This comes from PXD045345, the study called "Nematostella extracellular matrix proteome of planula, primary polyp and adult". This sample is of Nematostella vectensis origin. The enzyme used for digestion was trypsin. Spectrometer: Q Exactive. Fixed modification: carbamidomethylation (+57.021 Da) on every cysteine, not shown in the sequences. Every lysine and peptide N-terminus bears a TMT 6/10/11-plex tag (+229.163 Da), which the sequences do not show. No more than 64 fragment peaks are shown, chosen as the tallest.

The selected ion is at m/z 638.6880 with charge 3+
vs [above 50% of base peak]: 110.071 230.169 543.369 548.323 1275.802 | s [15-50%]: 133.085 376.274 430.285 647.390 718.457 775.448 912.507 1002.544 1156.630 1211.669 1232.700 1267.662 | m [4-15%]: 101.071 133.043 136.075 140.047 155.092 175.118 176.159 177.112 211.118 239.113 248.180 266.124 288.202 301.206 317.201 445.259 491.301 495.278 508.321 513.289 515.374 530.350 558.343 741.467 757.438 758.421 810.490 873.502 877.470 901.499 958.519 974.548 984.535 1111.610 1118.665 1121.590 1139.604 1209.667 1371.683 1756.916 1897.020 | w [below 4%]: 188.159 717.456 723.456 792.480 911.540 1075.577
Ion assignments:
mz,ion
376.27,y1 +K
491.30,y2 +D
548.32,y3 +G
647.39,y4 +V
775.45,y5 +Q
912.51,y6 +H
1371.68,y10
317.20,b1 +S
430.29,b2 +L
543.37,b3 +L
741.47,b5 +PT
901.50,b6 +C
1002.54,b7 +T
1139.60,b8 +H
1267.66,b9 +Q
757.44,y5-H2O
758.42,y5-NH3
723.46,b5-H2O
984.54,b7-H2O
1121.59,b8-H2O
515.37,a3
873.50,a6
974.55,a7
1111.61,a8
211.12,int. TH-CO
239.11,int. TH
266.12,int. HQ
101.07,immonium Q
110.07,immonium H
133.04,immonium C(cam)
230.17,whole tag
Matches:
* SLLPTCTHQVGDK (firm, 99%)
Modified residues: only the fixed ones
Chemical formula: C77[13C]8H142N20[15N]2O25S
Precursor mass error: -1.3 ppm
Explained intensity: 63%
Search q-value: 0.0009
Protein: MRH domain-containing protein (NEMVEDRAFT_v1g200061, A7RPB2)
Position in protein: 27-39
Protein's organism: Nematostella vectensis
Observed mass: 1913.042 Da
Cleavage: one end was not made by the enzyme